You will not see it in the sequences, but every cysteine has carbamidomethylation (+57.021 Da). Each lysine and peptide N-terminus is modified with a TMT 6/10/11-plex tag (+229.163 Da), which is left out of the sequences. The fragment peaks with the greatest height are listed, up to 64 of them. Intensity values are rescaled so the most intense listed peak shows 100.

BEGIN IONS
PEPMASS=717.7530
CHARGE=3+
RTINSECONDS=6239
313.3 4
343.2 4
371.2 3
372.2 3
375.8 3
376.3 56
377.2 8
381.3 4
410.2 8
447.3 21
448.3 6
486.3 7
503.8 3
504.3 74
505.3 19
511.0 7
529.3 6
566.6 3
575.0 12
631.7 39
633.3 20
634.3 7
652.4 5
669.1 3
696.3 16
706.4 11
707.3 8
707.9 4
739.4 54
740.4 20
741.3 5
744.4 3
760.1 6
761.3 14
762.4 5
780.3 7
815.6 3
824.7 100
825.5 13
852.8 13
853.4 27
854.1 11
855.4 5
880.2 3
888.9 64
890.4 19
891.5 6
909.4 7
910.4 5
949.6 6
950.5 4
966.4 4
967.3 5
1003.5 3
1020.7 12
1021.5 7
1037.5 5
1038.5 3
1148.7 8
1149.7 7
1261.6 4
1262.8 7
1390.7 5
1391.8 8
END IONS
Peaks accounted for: 376.3 (y_1 +K) | 447.3 (y_2 +A) | 504.3 (y_3 +G) | 633.3 (y_4 +E) | 761.3 (y_5 +Q) | 381.3 (y_5++) | 890.4 (y_6 +E) | 1003.5 (y_7 +L) | 343.2 (b_1 +I) | 529.3 (b_3 +GE) | 739.4 (b_5 +PI) | 949.6 (b_7 +PL) | 1020.7 (b_8 +A) | 511.0 (b_8++) | 1148.7 (b_9 +Q) | 575.0 (b_9++) | 1261.6 (b_10 +L) | 631.7 (b_10++) | 1390.7 (b_11 +E) | 696.3 (b_11++) | 760.1 (b_12++ +Q) | 824.7 (b_13++ +E) | 853.4 (b_14++ +G) | 888.9 (b_15++ +A) | 486.3 (y_3-H2O) | 744.4 (y_5-NH3) | 815.6 (b_13-H2O++) | 377.2 (y_1 isotope) | 448.3 (y_2 isotope) | 505.3 (y_3 isotope) | 634.3 (y_4 isotope) | 740.4 (b_5 isotope) | 762.4 (y_5 isotope) | 891.5 (y_6 isotope) | 950.5 (b_7 isotope) | 1021.5 (b_8 isotope)
Call: IGEPIPLAQLEQEGAK
P(correct): 99%
PTMs: only the fixed ones | Elemental formula: C91[13C]8H165N21[15N]2O29 | Calculated mass: 2150.2353 Da | Share of listed intensity explained: 80% | Backbone bonds with an ion: 12 of 15 | From protein: Photosystem I assembly protein Ycf4 (ycf4, B1X3H3) | Position in protein: 163-178 | Order not fixed by the main ion series: G2-E3, P4-I5, P6-L7

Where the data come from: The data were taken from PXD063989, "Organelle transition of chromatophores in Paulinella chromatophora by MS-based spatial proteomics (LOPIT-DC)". The specimen is from Paulinella chromatophora. Spatial proteomics (LOPIT-DC) of the amoeba Paulinella chromatophora to map protein localisation, including the recently acquired photosynthetic chromatophore organelle. Four independent cultures were lysed and fractionated by differential ultracentrifugation into 10 fractions plus whole cell lysate, which were TMT-labelled and pooled per replicate. Conditions of this sample: material: cells; channels: 10 differential centrifugation fractions plus whole cell lysate. Digest: trypsin. The mass spectrometer used was Orbitrap Fusion Lumos, with CID as the fragmentation method. Fragment m/z values are accurate only to about 0.5.